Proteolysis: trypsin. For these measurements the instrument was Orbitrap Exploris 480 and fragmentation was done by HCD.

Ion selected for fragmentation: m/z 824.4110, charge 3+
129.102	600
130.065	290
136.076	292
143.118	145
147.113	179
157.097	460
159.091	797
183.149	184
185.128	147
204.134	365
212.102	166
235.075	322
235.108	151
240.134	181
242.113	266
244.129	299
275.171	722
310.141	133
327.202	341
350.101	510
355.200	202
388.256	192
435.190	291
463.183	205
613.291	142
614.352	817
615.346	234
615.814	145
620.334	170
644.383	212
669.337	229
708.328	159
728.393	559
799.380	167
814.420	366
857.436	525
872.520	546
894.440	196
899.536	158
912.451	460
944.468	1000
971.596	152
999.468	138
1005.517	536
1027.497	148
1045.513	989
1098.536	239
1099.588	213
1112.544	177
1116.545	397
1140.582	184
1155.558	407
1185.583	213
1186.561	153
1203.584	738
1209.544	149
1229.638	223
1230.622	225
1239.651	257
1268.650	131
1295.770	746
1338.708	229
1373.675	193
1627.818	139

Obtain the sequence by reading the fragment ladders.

The precursor at m/z 824.4110, charge 3+, has a neutral mass of 2470.211 Da.

y series, C-terminal residue first, counted from water plus a proton (19.018):
y1 147.113: +128.095 = K
y2 204.134: +57.021 = G
y3 275.171: +71.037 = A
y4 388.256: +113.085 = L/I
y6 614.352: +226.096 = a gap (could be E + P, in either order)
y7 728.393: +114.041 = N
y8 857.436: +129.043 = E
y9 944.468: +87.032 = S
y10 1045.513: +101.045 = T
y11 1116.545: +71.032 = A
y12 1203.584: +87.039 = S
Delta (MH+ - last y): 1267.63 = a gap of unknown composition

b ions in order from the N-terminus, measured from a proton (1.007):
b ion 157.097: +156.090 = a gap (could be R, or G + V, in either order)
b ion 244.129: +87.032 = S
b ion 613.291: +369.162 = a gap of unknown composition
b ion 799.380: +186.089 = W
b ion 912.451: +113.071 = L/I
b ion 1098.536: +186.085 = W
b ion 1155.558: +57.022 = G
b ion 1268.650: +113.092 = L/I

These steps get as far as {156.090}S{369.162}WLWGLSATSEN{226.096}LAGK, leaving the gaps open. L stands for leucine or isoleucine, which have the same mass.

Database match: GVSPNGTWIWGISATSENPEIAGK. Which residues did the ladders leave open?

GV accounts for the 156.090 gap (calc. 156.090).
PNGT accounts for the 369.162 gap (calc. 369.165).
PE accounts for the 226.096 gap (calc. 226.095).
Peptide mass: 2470.213 Da (calculated).

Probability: 99%
Assignments: y1 at 147.11; y2 at 204.13; y3 at 275.17; y4 at 388.26; y6 at 614.35; y7 at 728.39; y8 at 857.44; y9 at 944.47; y10 at 1045.51; y11 at 1116.55; y12 at 1203.58; b2 at 157.10; b3 at 244.13; b7 at 613.29; b8 at 799.38; b9 at 912.45; b10 at 1098.54; b11 at 1155.56; b12 at 1268.65; y10-H2O at 1027.50; y12-H2O at 1185.58; y12-NH3 at 1186.56; b9-H2O at 894.44; a2 at 129.10; IA internal at 185.13; PN internal at 212.10; PNGTWI internal at 669.34; imm(W) at 159.09